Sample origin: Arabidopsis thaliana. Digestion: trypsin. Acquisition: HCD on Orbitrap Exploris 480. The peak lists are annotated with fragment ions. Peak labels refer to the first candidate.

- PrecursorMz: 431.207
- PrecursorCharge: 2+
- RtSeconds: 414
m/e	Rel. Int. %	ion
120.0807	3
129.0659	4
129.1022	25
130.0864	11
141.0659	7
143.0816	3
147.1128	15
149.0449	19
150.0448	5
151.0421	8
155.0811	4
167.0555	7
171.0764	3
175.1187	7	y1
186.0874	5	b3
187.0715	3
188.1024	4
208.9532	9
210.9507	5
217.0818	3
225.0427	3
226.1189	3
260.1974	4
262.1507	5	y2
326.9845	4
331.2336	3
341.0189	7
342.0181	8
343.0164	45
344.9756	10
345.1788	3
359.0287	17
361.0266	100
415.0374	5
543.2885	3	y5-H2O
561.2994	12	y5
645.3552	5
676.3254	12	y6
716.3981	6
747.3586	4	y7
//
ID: GGADEGLSR
ID confidence: fairly confident
Bonds covered: 5 of 8
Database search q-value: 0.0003
Stretches of unproven order: E5-L7